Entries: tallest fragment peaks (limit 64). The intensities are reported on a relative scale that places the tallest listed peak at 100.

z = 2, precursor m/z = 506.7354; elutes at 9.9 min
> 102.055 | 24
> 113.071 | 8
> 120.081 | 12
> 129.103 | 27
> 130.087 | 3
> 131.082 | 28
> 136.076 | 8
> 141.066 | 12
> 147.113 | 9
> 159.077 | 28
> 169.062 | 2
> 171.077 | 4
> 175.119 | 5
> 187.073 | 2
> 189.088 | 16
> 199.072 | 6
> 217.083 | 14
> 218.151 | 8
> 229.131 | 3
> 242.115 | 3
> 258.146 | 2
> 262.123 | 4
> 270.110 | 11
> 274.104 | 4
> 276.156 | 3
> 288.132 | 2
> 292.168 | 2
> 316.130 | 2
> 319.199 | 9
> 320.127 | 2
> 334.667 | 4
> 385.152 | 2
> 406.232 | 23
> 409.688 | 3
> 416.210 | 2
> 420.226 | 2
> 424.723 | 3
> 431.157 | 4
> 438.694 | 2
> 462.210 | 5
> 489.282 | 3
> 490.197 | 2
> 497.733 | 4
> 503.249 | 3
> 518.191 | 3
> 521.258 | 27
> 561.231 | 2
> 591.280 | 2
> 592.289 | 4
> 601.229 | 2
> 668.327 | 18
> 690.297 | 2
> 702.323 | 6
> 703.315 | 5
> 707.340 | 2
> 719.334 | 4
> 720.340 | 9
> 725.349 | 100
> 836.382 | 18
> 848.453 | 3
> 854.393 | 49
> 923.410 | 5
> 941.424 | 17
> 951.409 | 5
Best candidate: ASEGFDSTAK (confidence 99%)
PTMs: none
Elemental formula: C42H65N11O18
Monoisotopic mass: 1011.4509 Da
Mass error: +5.3 ppm
Share of listed intensity explained: 82%
Cleavages seen: 9 of 9
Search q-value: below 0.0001
Protein: Glyceraldehyde-3-phosphate dehydrogenase (gap, Q6M0E6)
Position in protein: 254-263
Species: Methanococcus maripaludis
Precursor neutral mass: 1011.456 Da
Residues the ladder does not order: none
Matched peaks: {"102.055": "imm E", "120.081": "imm F", "129.103": "y1-18", "130.087": "y1-17", "131.082": "a2", "141.066": "b2-18", "147.113": "y1", "159.077": "b2", "169.062": "internal EG-18", "171.077": "internal ST-18", "187.073": "internal EG", "189.088": "internal ST", "199.072": "internal SE-18", "217.083": "internal SE", "218.151": "y2", "270.110": "b3-18", "274.104": "internal SEG", "319.199": "y3", "320.127": "internal GFD", "334.667": "y6(2+)", "406.232": "y4", "462.210": "y9-18(2+)", "497.733": "prec-18(2+)", "503.249": "y5-18", "521.258": "y5", "668.327": "y6", "707.340": "y7-18", "725.349": "y7", "836.382": "y8-18", "854.393": "y8", "923.410": "y9-18", "941.424": "y9"}

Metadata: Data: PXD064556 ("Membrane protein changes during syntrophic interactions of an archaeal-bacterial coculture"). Organisms in this study: Nitratidesulfovibrio vulgaris str. Hildenborough and Methanococcus maripaludis S2. Sample conditions: material: whole cells; medium: CCMA medium, anaerobic, 37 °C; time: stationary phase. Digestion protease: trypsin. Peptides were fragmented with HCD and the spectra were recorded on Orbitrap Exploris 480.